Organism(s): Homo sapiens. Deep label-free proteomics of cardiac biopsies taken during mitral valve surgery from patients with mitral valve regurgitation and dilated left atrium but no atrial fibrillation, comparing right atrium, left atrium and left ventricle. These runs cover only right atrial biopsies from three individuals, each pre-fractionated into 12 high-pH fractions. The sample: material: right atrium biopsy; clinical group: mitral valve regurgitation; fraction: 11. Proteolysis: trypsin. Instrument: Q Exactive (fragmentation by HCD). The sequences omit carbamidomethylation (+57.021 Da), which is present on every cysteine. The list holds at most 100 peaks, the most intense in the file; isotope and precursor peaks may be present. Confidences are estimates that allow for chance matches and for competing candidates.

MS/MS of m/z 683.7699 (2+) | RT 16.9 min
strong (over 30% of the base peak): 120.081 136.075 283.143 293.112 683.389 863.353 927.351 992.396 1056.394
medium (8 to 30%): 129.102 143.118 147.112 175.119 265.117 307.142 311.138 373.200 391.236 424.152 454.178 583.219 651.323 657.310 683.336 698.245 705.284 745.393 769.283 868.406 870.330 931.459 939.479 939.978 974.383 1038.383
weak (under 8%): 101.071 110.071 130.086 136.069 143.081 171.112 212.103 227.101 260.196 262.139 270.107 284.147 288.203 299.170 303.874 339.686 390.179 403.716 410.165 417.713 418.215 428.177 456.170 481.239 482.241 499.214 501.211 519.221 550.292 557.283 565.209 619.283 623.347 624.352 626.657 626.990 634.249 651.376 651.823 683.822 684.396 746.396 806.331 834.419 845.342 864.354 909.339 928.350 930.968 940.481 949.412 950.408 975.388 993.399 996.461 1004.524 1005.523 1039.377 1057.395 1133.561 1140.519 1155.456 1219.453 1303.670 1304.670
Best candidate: FYEGTADEM(+15.99)CK
Estimated confidence: 99%
Mods: oxidation on M9; Calculated monoisotopic mass: 1365.5217 Da; Share of listed intensity explained: 60%; Bonds covered: 10 of 10
Peaks accounted for: 283.14 = a(2) | 136.08 = Y immonium | 120.08 = F immonium | 927.35 = y(8) | 1056.39 = y(9) | 992.40 = y(9)-CH4SO | 293.11 = YE internal | 863.35 = y(8)-CH4SO | 311.14 = b(2) | 129.10 = y(1)-H2O | 769.28 = y(6) | 698.25 = y(5) | 1038.38 = y(9)-H2O | 147.11 = y(1) | 583.22 = y(4) | 307.14 = y(2) | 454.18 = y(3) | 265.12 = YE-CO internal | 870.33 = y(7) | 705.28 = y(6)-CH4SO | 634.25 = y(5)-CH4SO | 390.18 = y(3)-CH4SO | 565.21 = y(4)-H2O | 519.22 = y(4)-CH4SO | 130.09 = y(1)-NH3 | 909.34 = y(8)-H2O | 928.35 = y(8) 13C | 284.15 = a(2) 13C | 993.40 = y(9)-CH4SO 13C | 806.33 = y(7)-CH4SO | 1057.40 = y(9) 13C | 1155.46 = y(10)-CH4SO | 1219.45 = y(10) | 864.35 = y(8)-CH4SO 13C